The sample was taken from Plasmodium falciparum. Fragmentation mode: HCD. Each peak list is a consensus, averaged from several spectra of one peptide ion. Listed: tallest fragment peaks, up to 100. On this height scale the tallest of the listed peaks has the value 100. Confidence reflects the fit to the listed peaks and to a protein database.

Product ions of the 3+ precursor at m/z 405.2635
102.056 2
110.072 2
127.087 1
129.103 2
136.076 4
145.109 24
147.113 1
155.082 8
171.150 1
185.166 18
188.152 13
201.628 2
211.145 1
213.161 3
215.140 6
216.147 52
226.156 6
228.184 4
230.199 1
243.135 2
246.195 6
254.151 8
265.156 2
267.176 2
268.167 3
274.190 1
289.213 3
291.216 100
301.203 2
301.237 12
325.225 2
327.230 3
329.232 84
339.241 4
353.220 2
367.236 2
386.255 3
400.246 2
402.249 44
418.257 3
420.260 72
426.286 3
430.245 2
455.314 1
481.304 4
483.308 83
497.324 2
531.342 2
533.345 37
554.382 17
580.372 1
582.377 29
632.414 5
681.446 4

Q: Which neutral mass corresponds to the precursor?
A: It is 1212.769 Da, since (m/z − 1.00728) × 3 gives that value.

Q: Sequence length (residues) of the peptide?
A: It has 9 residues.

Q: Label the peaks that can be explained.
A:
m/z 291.216: y1+ +K(+144.10)
m/z 420.260: y2+ +E
m/z 533.345: y3+ +I
m/z 267.176: y3++
m/z 632.414: y4+ +V
m/z 216.147: b1+ +(+144.10)-A
m/z 329.232: b2+ +L
m/z 426.286: b3+ +P
m/z 483.308: b4+ +G
m/z 582.377: b5+ +V
m/z 681.446: b6+ +V
m/z 274.190: y1-NH3+
m/z 402.249: y2-H2O+
m/z 201.628: y2-H2O++
m/z 188.152: a1+
m/z 301.237: a2+
m/z 455.314: a4+
m/z 554.382: a5+
m/z 127.087: internal PG-CO
m/z 155.082: internal PG
m/z 185.166: internal VI-CO
m/z 211.145: internal LP
m/z 213.161: internal VI
m/z 215.140: internal IE-CO
m/z 243.135: internal IE
m/z 254.151: internal PGV
m/z 268.167: internal LPG
m/z 353.220: internal PGVV
m/z 367.236: internal LPGV
m/z 102.056: Imm-E
m/z 145.109: whole tag

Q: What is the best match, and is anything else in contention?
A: (+144.10)-ALPGVVIEK(+144.10) (confident, 99%)